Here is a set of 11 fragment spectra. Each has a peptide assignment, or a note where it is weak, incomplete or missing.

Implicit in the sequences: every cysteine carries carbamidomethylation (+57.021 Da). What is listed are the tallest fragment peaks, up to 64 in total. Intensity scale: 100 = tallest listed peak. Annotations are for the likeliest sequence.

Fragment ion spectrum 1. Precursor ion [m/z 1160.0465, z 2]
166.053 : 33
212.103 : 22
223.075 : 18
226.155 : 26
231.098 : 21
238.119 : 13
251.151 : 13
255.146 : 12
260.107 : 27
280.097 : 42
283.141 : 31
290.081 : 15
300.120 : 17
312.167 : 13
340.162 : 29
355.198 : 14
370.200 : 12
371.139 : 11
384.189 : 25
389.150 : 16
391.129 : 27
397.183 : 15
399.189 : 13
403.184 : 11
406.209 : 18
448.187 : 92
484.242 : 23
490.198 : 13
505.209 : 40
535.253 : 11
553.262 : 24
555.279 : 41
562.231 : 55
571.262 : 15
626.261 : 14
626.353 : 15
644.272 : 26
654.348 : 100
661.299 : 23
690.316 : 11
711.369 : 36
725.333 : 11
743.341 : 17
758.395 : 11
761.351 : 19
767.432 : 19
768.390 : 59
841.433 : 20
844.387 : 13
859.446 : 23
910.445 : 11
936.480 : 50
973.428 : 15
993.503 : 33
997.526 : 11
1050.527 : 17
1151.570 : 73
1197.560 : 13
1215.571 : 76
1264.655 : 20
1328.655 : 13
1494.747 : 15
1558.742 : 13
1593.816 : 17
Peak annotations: y1 166.053, internal-GGP 212.103, y2 223.075, y3 280.097, internal-GGPA 283.141, internal-PKE 355.198, internal-ECV-H2O 371.139, y5-CH4SO 384.189, internal-ECV 389.150, internal-TEC 391.129, b4 403.184, y5 448.187, internal-PKEE 484.242, internal-TECV 490.198, y6 505.209, internal-PKEEA 555.279, y7 562.231, b6-H2O 644.272, internal-PKEEAV 654.348, y8 661.299, b7-H2O 743.341, b7 761.351, b8-H2O 844.387, b9-H2O 973.428, y13-CH4SO 1151.570, y13-H2O 1197.560, y13 1215.571, y14-CH4SO 1264.655, y14 1328.655, y16-CH4SO 1494.747, y16 1558.742, y17-CH4SO 1593.816
Leading candidate: ATTECVVTEIPKEEAVGGPAGGM[+15.9949], probability 0.99

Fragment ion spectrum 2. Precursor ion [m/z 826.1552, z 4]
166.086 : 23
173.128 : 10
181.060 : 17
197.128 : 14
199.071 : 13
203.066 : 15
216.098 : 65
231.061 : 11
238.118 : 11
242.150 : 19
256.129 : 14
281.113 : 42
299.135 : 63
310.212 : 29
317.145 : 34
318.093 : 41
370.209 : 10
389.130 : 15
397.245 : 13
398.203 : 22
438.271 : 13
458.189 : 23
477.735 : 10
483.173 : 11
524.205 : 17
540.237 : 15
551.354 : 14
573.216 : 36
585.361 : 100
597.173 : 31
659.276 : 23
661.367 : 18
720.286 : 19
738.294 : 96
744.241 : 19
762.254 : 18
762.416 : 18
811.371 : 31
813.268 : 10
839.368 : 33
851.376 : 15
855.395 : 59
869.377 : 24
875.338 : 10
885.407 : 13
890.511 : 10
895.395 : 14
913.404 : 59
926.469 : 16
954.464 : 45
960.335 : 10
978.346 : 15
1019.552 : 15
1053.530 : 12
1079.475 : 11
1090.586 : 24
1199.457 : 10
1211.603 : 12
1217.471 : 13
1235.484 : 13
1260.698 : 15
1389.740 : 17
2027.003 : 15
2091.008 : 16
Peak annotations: y1 166.086, internal-ASP-H2O 238.118, internal-AVA 242.150, internal-ASP 256.129, b9^2+ 477.735, b6 659.276, y5 661.367, y6 762.416, b8 855.395, y7 890.511, a9 926.469, b9 954.464, y8 1019.552, b10 1053.530, y9 1090.586, b12 1211.603, y11 1260.698, y12 1389.740, y19-CH4SO 2027.003, y19 2091.008
Leading candidate: DRESNGPVVVASPDGGM[+15.9949]DIEAVAEKTPERIF, probability 0.90

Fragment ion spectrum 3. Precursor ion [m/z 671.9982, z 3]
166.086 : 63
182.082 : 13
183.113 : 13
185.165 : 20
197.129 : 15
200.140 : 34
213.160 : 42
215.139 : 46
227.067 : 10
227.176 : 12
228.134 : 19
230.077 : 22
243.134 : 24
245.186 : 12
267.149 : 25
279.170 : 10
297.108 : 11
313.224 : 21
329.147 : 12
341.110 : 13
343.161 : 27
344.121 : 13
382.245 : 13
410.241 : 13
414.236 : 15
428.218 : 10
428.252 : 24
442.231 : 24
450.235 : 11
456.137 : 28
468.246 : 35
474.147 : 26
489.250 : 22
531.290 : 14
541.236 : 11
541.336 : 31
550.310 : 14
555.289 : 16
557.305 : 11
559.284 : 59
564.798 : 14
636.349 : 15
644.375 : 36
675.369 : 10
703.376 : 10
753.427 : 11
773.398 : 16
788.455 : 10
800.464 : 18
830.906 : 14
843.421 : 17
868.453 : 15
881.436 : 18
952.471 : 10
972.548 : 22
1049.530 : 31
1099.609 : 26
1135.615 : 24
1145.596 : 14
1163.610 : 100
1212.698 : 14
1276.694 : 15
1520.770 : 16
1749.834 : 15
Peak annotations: y1 166.086, internal-NDV 329.147, internal-EDND 474.147, b4 489.250, b13^2+ 703.376, b7-H2O 773.398, b11-CH4SO 1099.609, a11 1135.615, b11-H2O 1145.596, b11 1163.610, b12-CH4SO 1212.698, b12 1276.694, b14 1520.770, b16 1749.834
Leading candidate: KM[+15.9949]NVKSSSTALIEDNDVF, probability 0.90

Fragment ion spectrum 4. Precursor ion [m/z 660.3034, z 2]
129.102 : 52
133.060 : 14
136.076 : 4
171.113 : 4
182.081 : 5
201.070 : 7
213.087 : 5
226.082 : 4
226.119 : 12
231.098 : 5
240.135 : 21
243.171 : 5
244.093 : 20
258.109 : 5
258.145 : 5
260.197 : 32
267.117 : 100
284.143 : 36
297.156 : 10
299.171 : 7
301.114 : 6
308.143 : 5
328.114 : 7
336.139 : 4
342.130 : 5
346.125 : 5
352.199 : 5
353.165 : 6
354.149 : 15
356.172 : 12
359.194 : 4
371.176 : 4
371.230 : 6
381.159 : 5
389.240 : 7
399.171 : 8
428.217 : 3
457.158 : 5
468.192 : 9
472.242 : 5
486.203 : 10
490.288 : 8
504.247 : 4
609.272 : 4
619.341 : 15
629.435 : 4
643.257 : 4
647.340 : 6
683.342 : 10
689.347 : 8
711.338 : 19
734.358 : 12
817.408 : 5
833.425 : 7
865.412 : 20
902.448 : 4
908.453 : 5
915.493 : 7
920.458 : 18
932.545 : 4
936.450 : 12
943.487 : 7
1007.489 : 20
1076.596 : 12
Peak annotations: imm Y 136.076, y1 182.081, b6^2+ 356.172, b10^2+ 504.247, y6 609.272, b6-CH4SO 647.340, a6 683.342, b6 711.338, b8 865.412, a9 908.453, b9 936.450, b10-CH4SO 943.487, b10 1007.489
Leading candidate: RM[+15.9949]HGNVPGAAMY, probability 0.80

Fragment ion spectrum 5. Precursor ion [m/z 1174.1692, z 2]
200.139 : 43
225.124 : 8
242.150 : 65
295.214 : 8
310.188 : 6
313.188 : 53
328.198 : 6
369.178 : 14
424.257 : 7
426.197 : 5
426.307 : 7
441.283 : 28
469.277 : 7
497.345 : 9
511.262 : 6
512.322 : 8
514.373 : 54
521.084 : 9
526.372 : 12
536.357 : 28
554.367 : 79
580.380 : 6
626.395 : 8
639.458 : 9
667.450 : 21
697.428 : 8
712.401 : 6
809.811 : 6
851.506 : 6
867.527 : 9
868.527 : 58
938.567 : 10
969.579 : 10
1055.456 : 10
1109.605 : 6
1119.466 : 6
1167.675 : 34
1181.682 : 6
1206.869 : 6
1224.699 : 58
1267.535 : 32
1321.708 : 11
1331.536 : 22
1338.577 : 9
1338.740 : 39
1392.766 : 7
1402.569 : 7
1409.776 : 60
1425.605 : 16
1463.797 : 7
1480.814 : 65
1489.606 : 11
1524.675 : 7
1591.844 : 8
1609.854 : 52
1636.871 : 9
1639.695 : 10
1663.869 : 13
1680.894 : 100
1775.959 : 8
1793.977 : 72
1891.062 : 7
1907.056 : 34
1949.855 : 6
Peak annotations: internal-AK 200.139, b2-NH3 225.124, b2 242.150, b3 313.188, internal-QAK 328.198, b4-NH3 424.257, internal-AKII 426.307, b4 441.283, y4-NH3 497.345, internal-PAADR 511.262, y4 514.373, a5 526.372, b5-H2O 536.357, b5 554.367, a6 639.458, b6 667.450, y8-NH3 851.506, b8 867.527, y8 868.527, b9 938.567, y9 969.579, y11 1167.675, y12 1224.699, y13-NH3 1321.708, y13 1338.740, y14 1409.776, y15-NH3 1463.797, y15 1480.814, y16-H2O 1591.844, y16 1609.854, y17-NH3 1663.869, y17 1680.894, y18-H2O 1775.959, y18 1793.977, y19 1907.056
Leading candidate: IQAKIIAEAANGPTTPAADRILL, probability 0.99

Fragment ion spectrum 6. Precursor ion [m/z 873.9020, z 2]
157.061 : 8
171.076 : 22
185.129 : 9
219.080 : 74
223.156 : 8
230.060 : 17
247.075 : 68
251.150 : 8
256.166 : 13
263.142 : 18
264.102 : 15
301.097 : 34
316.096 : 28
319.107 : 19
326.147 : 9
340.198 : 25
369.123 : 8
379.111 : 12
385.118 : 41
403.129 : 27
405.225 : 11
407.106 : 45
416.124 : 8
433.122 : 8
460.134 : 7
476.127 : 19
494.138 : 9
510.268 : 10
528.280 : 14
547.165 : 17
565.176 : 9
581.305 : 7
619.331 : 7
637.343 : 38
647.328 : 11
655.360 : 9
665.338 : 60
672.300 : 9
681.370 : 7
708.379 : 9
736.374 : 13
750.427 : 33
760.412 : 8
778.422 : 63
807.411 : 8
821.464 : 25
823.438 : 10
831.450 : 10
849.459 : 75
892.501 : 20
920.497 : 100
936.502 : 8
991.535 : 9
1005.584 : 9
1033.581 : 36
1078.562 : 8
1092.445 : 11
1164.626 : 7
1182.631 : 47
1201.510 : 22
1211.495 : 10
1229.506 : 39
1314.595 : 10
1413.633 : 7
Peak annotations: a2 219.080, b2 247.075, internal-IAA 256.166, y2 263.142, internal-CSA-H2O 301.097, internal-CSA 319.107, internal-TSH 326.147, internal-PGGK 340.198, a3 379.111, b3 407.106, b4-H2O 476.127, b4 494.138, internal-PGGKTS 528.280, b5-H2O 547.165, b5 565.176, y6 655.360, b11 1092.445, y12-H2O 1164.626, y12 1182.631, a12 1201.510, b12-H2O 1211.495, b12 1229.506, b14 1413.633
Leading candidate: DMCSAPGGKTSHIAALM, probability 0.99

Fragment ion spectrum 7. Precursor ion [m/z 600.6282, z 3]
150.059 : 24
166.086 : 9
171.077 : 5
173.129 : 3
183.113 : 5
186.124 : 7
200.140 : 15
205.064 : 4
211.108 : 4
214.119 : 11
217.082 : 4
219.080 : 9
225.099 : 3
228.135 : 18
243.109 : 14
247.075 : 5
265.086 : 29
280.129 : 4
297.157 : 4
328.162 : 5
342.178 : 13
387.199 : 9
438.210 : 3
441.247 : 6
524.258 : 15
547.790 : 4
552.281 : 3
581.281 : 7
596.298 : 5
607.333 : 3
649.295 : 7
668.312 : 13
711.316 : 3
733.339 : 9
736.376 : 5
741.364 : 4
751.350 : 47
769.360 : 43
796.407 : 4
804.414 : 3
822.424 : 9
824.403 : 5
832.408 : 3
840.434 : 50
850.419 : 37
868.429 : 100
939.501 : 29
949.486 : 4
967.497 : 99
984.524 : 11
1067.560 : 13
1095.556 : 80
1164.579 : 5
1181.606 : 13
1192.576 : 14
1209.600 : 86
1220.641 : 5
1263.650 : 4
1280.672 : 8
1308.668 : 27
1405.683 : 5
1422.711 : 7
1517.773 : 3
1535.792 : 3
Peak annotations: y1 150.059, internal-NV-CO 186.124, internal-VQ-CO 200.140, internal-NV 214.119, internal-VQ 228.135, internal-QN 243.109, y2-H2O 247.075, y2 265.086, internal-NVN 328.162, internal-VQN 342.178, b3 387.199, internal-VVQN 441.247, b4 524.258, b5 581.281, b11-H2O^2+ 596.298, b6 668.312, a7 741.364, b7-H2O 751.350, b7 769.360, a8 840.434, b8-H2O 850.419, b8 868.429, a9 939.501, b9-H2O 949.486, b9 967.497, a10 1067.560, b10 1095.556, a11 1181.606, b11-NH3 1192.576, b11 1209.600, a12 1280.672, b12 1308.668, b13-NH3 1405.683, b13 1422.711, b14-H2O 1517.773, b14 1535.792
Leading candidate: RTEHGSTVVQNVNIDM, probability 0.99

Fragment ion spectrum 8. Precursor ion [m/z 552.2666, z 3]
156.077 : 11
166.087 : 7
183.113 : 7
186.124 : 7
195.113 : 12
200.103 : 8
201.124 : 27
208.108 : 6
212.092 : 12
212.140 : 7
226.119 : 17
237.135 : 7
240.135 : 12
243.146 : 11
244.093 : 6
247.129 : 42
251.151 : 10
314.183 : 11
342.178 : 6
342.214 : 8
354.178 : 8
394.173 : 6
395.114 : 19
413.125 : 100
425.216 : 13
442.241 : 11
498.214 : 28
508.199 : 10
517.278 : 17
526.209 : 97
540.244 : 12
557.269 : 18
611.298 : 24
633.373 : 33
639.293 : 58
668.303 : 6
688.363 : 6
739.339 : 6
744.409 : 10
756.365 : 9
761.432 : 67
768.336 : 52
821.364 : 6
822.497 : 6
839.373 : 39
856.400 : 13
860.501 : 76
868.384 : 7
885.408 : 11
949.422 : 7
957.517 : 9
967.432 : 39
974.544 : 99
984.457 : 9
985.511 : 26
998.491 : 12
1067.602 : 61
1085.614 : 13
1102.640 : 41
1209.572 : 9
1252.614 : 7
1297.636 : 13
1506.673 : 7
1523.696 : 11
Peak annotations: internal-KGG 243.146, y2 247.129, internal-QKG 314.183, b3-H2O 395.114, b3 413.125, a4 498.214, b4-H2O 508.199, b4 526.209, a5 611.298, b5 639.293, y7 688.363, b6 768.336, b7-H2O 821.364, b7 839.373, b8-H2O 949.422, b8 967.432, y10-H2O 998.491, b11 1209.572, b14-NH3 1506.673, b14 1523.696
Leading candidate: CDHLIEAQKGGAQDL, probability 0.99

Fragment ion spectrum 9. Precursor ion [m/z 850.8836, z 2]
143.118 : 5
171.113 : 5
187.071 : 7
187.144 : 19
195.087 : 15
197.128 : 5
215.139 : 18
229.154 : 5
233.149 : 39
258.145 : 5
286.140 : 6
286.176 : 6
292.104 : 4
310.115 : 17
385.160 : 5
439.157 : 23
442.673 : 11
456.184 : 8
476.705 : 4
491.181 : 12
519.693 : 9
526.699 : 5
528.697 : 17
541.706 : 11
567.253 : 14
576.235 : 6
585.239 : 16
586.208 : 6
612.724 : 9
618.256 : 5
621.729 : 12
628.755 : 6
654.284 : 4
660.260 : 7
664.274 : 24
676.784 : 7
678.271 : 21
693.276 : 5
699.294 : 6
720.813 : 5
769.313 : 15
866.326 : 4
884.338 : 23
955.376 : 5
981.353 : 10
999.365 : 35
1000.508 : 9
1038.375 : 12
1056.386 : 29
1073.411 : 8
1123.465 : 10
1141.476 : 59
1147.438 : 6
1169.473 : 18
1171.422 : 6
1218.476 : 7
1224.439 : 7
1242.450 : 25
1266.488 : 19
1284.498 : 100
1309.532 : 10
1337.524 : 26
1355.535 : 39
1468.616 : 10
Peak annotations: internal-GI-CO 143.118, internal-GI 171.113, internal-DA 187.071, b2 195.087, y2-H2O 215.139, y2 233.149, internal-EK 258.145, internal-DGI 286.140, internal-AIT 286.176, b3-H2O 292.104, b3 310.115, b4 439.157, b8^2+ 442.673, b9-H2O^2+ 491.181, b10-H2O^2+ 519.693, b10^2+ 528.697, b5 567.253, b11-H2O^2+ 576.235, b11^2+ 585.239, b6 654.284, b13^2+ 678.271, b7 769.313, b8-H2O 866.326, b8 884.338, b9-H2O 981.353, b9 999.365, b10-H2O 1038.375, b10 1056.386, a11 1141.476, b11 1169.473, b12-H2O 1266.488, b12 1284.498, b13-H2O 1337.524, b13 1355.535, b14 1468.616
Leading candidate: HGDEKSDDDGIDAITI, probability 0.99

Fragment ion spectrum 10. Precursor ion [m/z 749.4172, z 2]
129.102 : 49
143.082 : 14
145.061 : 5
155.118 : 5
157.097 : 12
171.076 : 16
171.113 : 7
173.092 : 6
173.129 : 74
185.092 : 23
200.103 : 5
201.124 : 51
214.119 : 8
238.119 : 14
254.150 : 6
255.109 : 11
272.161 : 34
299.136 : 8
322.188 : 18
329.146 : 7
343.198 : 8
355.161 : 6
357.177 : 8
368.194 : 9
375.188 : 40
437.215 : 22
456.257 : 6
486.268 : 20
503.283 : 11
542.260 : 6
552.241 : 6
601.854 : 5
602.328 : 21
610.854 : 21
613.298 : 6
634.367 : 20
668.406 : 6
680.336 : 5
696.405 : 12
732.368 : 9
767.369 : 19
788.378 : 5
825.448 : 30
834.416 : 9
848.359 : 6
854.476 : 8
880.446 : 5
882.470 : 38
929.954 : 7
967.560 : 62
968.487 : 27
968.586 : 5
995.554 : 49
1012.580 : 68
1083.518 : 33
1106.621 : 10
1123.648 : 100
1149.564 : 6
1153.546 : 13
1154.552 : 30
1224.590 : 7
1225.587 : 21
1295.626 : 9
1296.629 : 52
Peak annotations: y2-H2O 173.092, y4-H2O 357.177, y4 375.188, b4 486.268, y5 503.283, b11-H2O^2+ 601.854, b11^2+ 610.854, a6 668.406, b6 696.405, b7 825.448, a8 854.476, b8 882.470, a9 967.560, b9 995.554, b10-NH3 1106.621, b10 1123.648
Leading candidate: RVTEPIEGLKPSAT, probability 0.99

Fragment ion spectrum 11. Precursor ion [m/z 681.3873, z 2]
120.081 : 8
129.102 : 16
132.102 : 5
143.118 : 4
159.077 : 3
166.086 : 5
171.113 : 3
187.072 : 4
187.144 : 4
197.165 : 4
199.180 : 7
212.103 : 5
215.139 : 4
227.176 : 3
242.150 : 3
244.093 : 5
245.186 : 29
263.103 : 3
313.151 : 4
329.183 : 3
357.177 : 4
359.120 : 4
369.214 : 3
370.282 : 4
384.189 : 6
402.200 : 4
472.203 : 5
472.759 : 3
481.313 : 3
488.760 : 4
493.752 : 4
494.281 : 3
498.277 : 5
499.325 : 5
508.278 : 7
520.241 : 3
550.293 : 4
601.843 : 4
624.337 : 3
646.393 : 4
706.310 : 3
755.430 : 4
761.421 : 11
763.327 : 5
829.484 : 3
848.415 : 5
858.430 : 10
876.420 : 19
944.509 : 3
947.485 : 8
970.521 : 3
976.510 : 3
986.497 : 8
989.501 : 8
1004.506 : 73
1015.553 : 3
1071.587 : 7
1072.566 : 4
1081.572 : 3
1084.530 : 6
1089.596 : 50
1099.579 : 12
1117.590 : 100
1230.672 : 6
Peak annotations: imm F 120.081, y1 132.102, internal-GL-CO 143.118, internal-DA-CO 159.077, internal-GL 171.113, internal-DA 187.072, y2-H2O 227.176, internal-AGL 242.150, internal-DAG 244.093, y2 245.186, internal-FD 263.103, internal-DAGL 357.177, internal-DDAG 359.120, b3 370.282, b4-H2O 481.313, b9-H2O^2+ 493.752, b4 499.325, internal-KEFD 520.241, b10-H2O^2+ 550.293, b5 646.393, b6 761.421, b7-H2O 858.430, b8 947.485, a9 976.510, b9-H2O 986.497, b9 1004.506, a10 1089.596, b10-H2O 1099.579, b10 1117.590, b11 1230.672
Leading candidate: KIKEFDDAGLIL, probability 0.99

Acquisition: Sampled organism(s): Caenorhabditis elegans. Protease used: chymotrypsin.